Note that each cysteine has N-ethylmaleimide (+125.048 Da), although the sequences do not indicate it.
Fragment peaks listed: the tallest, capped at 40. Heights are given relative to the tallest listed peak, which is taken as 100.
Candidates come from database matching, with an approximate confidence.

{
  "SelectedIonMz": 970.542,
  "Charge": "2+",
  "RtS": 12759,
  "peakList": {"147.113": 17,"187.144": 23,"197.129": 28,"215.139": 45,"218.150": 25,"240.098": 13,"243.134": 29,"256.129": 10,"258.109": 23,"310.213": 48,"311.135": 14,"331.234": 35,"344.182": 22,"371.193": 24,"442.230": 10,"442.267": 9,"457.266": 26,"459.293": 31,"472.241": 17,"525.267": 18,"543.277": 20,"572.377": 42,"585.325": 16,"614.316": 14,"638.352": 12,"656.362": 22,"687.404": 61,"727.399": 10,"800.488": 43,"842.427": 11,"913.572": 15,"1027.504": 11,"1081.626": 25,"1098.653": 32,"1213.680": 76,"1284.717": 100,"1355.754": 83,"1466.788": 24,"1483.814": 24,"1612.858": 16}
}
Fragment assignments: y1 at 147.113 | a2 at 187.144 | b2-H2O at 197.129 | b2 at 215.139 | y2 at 218.150 | internal-EQ-H2O at 240.098 | internal-LE at 243.134 | internal-EQ at 258.109 | b3-H2O at 310.213 | y3 at 331.234 | internal-TLE at 344.182 | internal-LEQ at 371.193 | internal-LEQA at 442.230 | y4-NH3 at 442.267 | b4 at 457.266 | y4 at 459.293 | internal-TLEQ at 472.241 | y5 at 572.377 | b5 at 585.325 | b6-H2O at 638.352 | b6 at 656.362 | y6 at 687.404 | b7 at 727.399 | y7 at 800.488 | b8 at 842.427 | y8 at 913.572 | b10 at 1027.504 | y10-NH3 at 1081.626 | y10 at 1098.653 | y11 at 1213.680 | y12 at 1284.717 | y13 at 1355.754 | y14-NH3 at 1466.788 | y14 at 1483.814 | y15 at 1612.858
Putative peptide: ITLEQAADQGLIDLQLAK 0.99
Modified residues: none; Elemental formula: C85H146N22O29; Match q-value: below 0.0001; Order not fixed by the main ion series: I1-T2, Q9-G10

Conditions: Organism(s): Drosophila melanogaster. Recorded for this sample: strain: S2R+; material: cells; genotype: control knockdown (lacZ dsRNA). Proteins were digested with trypsin. For these measurements the instrument was Q Exactive Plus and fragmentation was done by HCD.